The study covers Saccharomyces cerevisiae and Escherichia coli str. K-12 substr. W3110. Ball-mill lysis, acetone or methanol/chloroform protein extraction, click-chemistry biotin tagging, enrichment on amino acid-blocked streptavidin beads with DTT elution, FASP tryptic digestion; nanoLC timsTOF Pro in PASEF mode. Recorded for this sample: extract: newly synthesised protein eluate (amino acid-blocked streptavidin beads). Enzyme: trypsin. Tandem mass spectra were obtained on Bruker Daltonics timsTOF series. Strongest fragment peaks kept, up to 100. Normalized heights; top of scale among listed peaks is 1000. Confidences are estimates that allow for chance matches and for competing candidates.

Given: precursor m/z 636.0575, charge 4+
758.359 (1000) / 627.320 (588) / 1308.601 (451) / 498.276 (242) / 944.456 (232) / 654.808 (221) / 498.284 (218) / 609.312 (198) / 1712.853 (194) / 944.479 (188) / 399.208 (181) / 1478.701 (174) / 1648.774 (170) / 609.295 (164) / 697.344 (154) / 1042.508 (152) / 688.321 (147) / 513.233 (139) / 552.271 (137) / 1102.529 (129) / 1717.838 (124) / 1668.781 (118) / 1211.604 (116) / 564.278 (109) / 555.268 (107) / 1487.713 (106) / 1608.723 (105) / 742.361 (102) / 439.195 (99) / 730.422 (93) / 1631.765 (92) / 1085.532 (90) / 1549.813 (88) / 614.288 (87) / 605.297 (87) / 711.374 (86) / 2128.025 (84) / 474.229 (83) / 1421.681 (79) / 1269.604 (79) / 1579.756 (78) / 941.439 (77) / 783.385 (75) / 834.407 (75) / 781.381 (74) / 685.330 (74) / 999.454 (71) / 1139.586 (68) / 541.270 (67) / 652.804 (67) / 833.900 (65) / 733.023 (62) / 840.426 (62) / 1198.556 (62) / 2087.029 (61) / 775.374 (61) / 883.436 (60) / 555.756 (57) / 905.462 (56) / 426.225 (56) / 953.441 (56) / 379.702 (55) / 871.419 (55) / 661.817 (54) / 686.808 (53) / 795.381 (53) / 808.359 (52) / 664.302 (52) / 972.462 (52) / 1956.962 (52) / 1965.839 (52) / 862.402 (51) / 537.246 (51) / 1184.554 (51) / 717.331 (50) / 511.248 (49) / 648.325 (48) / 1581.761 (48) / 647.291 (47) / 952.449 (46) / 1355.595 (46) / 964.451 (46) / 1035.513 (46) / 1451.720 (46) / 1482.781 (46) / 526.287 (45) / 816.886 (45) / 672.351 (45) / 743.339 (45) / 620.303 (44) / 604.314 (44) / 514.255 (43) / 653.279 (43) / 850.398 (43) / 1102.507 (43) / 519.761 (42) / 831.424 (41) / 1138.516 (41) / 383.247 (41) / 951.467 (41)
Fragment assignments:
399.21: y3 +SHR
498.28: y4 +V
627.32: y5 +E
758.36: y6 +M
944.46: y8 +SV
1102.53: y10 +GT
1956.96: y17
781.38: y20+++ +QQE
1269.60: b10
609.31: y5-H2O
514.26: y9-H2O++
685.33: y13-NH3++
1198.56: y21-NH3++
439.20: b4-NH3
951.47: b8-H2O
952.45: b8-NH3
1138.52: b9-NH3
1308.60: b11-H2O
654.81: b11-H2O++
1421.68: b12-H2O
1478.70: b13-H2O
1579.76: b14-H2O
833.90: b15-H2O++
883.44: b16-H2O++
834.41: b15-H2O++ isotope
Suggested sequence: QAQQELRDWNGLGTSVMEVSHR 90%
Elemental formula: C106H169N35O36S
Precursor error: -7.1 ppm
Explained intensity: 43%
Protein: Phosphoserine aminotransferase (serC, Q8XEA7)
Location: 21-42
Protein's organism: Escherichia coli
Neutral mass: 2540.201 Da